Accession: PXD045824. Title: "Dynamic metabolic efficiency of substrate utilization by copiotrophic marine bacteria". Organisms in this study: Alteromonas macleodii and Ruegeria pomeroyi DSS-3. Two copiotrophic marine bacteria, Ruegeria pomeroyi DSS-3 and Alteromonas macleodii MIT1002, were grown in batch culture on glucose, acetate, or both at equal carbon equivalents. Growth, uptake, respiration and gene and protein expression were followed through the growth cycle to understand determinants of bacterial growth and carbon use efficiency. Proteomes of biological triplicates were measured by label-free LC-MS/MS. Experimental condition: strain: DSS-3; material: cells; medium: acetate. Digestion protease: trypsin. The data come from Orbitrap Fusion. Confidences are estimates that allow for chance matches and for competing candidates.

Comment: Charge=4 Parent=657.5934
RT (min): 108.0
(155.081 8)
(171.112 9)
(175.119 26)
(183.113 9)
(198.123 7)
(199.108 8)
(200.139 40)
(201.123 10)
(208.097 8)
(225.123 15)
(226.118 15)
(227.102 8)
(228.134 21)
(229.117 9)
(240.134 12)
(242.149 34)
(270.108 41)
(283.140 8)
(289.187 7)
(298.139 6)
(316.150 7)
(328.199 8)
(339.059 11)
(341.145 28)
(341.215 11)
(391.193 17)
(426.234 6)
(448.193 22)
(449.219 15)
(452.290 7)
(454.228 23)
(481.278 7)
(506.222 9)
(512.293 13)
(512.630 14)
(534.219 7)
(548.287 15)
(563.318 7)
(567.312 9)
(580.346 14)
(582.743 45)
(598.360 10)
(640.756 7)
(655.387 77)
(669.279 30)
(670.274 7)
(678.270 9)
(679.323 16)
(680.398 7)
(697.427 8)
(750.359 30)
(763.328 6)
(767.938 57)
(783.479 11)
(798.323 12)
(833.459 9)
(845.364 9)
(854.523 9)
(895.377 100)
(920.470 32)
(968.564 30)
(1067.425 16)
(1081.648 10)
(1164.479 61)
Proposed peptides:
#1 MSSVEIDTVMPQDLINAKPAAAAVR (confidence 0.90)
Modifications: none
Formula: C112H191N31O37S2
Precursor error: -0.5 ppm
From protein: DNA-directed RNA polymerase subunit beta (rpoB, Q5LMQ5)
Protein positions: 499-523
Precursor neutral mass: 2626.344 Da
Peak annotations: 175.119 y1; 240.134 PAA internal; 242.149 AAV internal; 298.139 SVE-H2O internal; 316.150 SVE internal; 328.199 y7^2+; 341.145 PQD internal; 341.215 LIN internal; 454.228 PQDL internal; 481.278 PAAAAV internal; 512.293 y15^3+; 512.630 y15^3+ isotope; 534.219 b5; 567.312 PQDLI internal; 655.387 y7; 767.938 y15^2+; 783.479 y8; 833.459 y16^2+; 845.364 b8-H2O; 854.523 y9; 968.564 y10; 1081.648 y11